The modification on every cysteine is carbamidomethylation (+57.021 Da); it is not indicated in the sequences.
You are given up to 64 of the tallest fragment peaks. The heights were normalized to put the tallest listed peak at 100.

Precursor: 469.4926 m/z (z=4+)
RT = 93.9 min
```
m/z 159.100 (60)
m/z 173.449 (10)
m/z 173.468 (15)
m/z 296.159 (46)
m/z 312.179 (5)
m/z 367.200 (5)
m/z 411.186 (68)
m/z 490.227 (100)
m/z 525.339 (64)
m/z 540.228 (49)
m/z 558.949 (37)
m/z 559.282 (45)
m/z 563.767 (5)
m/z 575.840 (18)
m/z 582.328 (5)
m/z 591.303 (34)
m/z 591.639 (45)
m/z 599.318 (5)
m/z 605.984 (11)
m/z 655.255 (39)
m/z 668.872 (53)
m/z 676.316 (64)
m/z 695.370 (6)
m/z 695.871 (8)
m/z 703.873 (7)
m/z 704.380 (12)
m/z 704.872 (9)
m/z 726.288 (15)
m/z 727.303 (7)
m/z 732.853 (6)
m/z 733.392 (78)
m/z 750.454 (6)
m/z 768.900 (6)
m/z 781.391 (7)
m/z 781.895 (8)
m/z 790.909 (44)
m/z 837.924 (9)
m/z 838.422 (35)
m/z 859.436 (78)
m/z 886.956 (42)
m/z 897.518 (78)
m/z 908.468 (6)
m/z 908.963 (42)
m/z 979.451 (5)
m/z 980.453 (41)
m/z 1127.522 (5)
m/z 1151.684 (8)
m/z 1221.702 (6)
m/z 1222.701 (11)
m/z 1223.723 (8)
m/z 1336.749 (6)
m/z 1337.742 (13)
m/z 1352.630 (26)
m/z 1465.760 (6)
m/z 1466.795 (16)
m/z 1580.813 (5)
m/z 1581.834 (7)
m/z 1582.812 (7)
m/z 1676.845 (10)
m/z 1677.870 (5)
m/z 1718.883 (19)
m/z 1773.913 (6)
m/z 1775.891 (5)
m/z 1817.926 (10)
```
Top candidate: SIPIPQPFRPADEDHR 0.99
Mods: none
Elemental formula: C83H127N25O25
Theoretical neutral mass: 1873.9435 Da
Precursor error: -1.2 ppm
Share of listed intensity explained: 70%
Backbone bonds with an ion: 11 of 15
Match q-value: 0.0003
Taxon: Mus musculus
Assignments: [(159.100, "z1"), (296.159, "z2"), (312.179, "y2"), (411.186, "z3"), (490.227, "z8^2"), (525.339, "c5"), (540.228, "z4"), (563.767, "z9^2"), (575.840, "c10^2"), (591.303, "z15^3"), (591.639, "z15^3 isotope"), (655.255, "z5"), (668.872, "c12^2"), (676.316, "z11^2"), (726.288, "z6"), (727.303, "z6+H"), (733.392, "c13^2"), (750.454, "c7"), (781.391, "z13^2"), (781.895, "z13^2 isotope"), (790.909, "c14^2"), (859.436, "c15^2"), (897.518, "c8"), (979.451, "z8"), (980.453, "z8+H"), (1127.522, "z9+H"), (1221.702, "c11"), (1352.630, "z11+H"), (1580.813, "c14")]

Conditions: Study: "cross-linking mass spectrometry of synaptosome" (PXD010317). The biological material was derived from Mus musculus. The sample: run type: fraction series; strain: C57BL/6; material: hippocampus; extract: synaptosome fraction; treatment: DSSO cross-linking; fraction: SCX fraction 17. The digestion used trypsin. Fragmentation: ETD; instrument: LTQ Orbitrap Elite.